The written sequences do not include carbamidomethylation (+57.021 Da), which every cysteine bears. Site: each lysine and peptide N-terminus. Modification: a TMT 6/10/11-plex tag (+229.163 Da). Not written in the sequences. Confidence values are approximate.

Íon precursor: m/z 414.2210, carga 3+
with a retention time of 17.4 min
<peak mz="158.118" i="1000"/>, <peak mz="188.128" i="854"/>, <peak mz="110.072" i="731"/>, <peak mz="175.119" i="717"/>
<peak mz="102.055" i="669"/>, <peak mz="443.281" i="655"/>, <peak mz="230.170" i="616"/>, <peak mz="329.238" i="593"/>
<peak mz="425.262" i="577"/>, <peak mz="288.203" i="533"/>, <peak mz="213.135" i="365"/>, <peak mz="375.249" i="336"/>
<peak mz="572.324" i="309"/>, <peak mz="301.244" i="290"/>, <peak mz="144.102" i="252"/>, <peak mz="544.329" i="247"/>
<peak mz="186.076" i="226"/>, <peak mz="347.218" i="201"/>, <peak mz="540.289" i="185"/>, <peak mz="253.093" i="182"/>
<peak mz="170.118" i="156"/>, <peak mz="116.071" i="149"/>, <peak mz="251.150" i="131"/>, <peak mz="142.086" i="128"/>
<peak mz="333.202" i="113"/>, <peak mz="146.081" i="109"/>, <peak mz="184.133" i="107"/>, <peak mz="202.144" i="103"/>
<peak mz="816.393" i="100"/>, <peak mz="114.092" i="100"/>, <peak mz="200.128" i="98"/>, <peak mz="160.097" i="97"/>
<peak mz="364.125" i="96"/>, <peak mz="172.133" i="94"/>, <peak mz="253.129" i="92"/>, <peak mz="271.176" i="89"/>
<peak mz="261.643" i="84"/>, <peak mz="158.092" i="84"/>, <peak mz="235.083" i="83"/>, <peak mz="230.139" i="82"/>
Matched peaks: y1 +R 175.12; y2 +L 288.20; y3 +H 425.26; y3^2 213.14; y4 +D 540.29; b1 +V 329.24; b2 +N 443.28; b3 +E 572.32; b5 +ED 816.39; y1-NH3 158.09; y2-NH3 271.18; y4-H2O^2 261.64; a1 301.24; a3 544.33; int(HL) 251.15; int(DH) 253.09; imm(E) 102.06; imm(H) 110.07; whole tag 230.17
Peptide: VNEEDHLR
Posterior probability: 99%
PTMs: only the fixed ones; Chemical formula: C49[13C]4H86N15[15N]O18; Calculated monoisotopic mass: 1239.6411 Da; Error: +0.1 ppm; Intensity explained: 62%; Bond coverage: 7 of 7; Measured neutral mass: 1239.641 Da; Specificity: one end was not made by the enzyme

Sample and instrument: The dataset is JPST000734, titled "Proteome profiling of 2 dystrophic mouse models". The sample comes from Mus musculus. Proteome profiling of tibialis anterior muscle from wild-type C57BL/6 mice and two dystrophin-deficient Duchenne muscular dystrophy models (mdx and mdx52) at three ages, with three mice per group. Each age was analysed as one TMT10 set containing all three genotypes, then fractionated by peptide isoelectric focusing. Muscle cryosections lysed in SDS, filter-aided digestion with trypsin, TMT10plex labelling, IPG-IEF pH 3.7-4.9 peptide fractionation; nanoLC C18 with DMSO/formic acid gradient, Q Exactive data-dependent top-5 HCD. Experimental condition: strain: C57BL/6 background; material: tibialis anterior muscle; health: mixed: healthy and Duchenne muscular dystrophy models; multiplexed genotypes: wild type, mdx, mdx52 (3 mice each); fraction: IEF fraction 55. enzyme=trypsin. Fragment spectra were generated by HCD and measured on Q Exactive.